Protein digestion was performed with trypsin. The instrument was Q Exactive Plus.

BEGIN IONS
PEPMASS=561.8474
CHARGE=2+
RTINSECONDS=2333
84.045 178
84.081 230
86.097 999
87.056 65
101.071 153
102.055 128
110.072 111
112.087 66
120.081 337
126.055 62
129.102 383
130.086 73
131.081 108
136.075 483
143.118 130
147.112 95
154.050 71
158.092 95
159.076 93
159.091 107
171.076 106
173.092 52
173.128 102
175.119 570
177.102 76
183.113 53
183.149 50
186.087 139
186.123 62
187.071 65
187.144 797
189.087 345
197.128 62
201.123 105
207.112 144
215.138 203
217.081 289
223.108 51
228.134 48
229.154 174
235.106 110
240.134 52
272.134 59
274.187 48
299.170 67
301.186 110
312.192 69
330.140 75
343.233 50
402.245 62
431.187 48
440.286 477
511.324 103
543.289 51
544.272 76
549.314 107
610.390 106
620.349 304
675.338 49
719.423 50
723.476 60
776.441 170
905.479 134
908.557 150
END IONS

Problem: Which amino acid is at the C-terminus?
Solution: Residue: lysine (K).

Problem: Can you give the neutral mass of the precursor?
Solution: From (m/z − 1.00728) × 2 we get 1121.680 Da.

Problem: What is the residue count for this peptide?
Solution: Peptide length = 11 residues.

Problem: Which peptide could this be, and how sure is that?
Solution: TIGQIVAPPVK
Conf.: 99%

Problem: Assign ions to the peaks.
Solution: immonium Q-NH3 (84.05); immonium K-NH3 (84.08); immonium L/I (86.10); immonium Q (101.07); y1-H2O (129.10); y1-NH3 (130.09); y1 (147.11); a2 (187.14); b2-H2O (197.13); b2 (215.14); y2-NH3 (229.15); int. IGQ (299.17); y3 (343.23); y4 (440.29); y5 (511.32); y6 (610.39); y7 (723.48); y9 (908.56)

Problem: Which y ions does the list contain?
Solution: y1, y3, y4, y5, y6, y7 and y9.

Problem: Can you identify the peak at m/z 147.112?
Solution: m/z 147.112 is assigned as y1, that is, the last residue (K), charge 1+.

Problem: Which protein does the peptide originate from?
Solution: Aminomethyltransferase folate-binding domain-containing protein (PTTT1_LOCUS54997, A0A8J9T8A0), residues 407 to 417.